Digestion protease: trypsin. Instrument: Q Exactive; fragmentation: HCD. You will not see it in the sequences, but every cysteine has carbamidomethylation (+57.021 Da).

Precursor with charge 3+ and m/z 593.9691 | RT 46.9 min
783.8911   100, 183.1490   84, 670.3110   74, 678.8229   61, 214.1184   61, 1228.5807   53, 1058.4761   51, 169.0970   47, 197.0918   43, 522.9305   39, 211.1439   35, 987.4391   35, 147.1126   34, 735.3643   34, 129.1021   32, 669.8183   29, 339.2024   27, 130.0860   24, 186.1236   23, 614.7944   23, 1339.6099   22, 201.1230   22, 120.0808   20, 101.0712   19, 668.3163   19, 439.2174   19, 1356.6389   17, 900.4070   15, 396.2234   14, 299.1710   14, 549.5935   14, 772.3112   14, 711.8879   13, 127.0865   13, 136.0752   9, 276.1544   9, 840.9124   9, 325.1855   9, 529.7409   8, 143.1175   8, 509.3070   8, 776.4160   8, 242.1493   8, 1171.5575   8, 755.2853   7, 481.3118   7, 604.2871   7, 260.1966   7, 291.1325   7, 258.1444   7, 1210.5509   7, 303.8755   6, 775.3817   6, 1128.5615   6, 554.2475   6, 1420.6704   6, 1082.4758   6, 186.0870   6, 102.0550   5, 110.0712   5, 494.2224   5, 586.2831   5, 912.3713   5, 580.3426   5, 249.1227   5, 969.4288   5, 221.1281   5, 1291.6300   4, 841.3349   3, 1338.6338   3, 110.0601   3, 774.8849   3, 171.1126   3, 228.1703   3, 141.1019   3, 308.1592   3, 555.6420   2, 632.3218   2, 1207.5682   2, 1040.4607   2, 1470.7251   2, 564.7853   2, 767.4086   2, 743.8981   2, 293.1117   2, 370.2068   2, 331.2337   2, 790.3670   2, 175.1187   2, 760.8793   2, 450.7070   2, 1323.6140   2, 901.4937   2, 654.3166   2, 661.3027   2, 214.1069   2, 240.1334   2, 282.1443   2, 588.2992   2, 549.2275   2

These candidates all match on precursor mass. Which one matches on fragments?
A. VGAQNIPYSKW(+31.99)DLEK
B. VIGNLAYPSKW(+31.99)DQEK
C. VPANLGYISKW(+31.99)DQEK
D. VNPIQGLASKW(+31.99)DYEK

D, that is, VNPIQGLASKW(+31.99)DYEK. b and y ions matched to peaks: 3 for A, 3 for B, 5 for C and 21 for D.

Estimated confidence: 0.90
Matched peaks:
  783.8911 y13++
  183.1490 int PI-CO
  670.3110 y11-NH3++
  678.8229 y11++
  214.1184 b2
  1228.5807 y10
  1058.4761 y8
  197.0918 b2-NH3
  522.9305 y13+++
  211.1439 int PI
  987.4391 y7
  147.1126 y1
  735.3643 y12++
  129.1021 y1-H2O
  669.8183 y11-H2O++
  339.2024 int PIQ
  130.0860 y1-NH3
  186.1236 a2
  614.7944 y10++
  1339.6099 y11-NH3
  101.0712 Imm-Q
  439.2174 y3
  1356.6389 y11
  900.4070 y6
  396.2234 int PIQG
  299.1710 int IQG
  772.3112 y5
  136.0752 Imm-Y
  276.1544 y2
  840.9124 y14++
  325.1855 int NPI
  529.7409 y8++
  143.1175 int GL-CO
  509.3070 int PIQGL
  242.1493 int IQ
  1171.5575 y9
  755.2853 y5-NH3
  258.1444 y2-H2O
  775.3817 y13-NH3++
  554.2475 y4
  186.0870 int QG
  102.0550 Imm-E
  494.2224 y7++
  586.2831 y9++
  580.3426 int PIQGLA
  969.4288 y7-H2O
  1338.6338 y11-H2O
  774.8849 y13-H2O++
  171.1126 int GL
  1040.4607 y8-H2O
  293.1117 int YE
  370.2068 int QGLA
  450.7070 y6++
  549.2275 int SKW(+31.99)D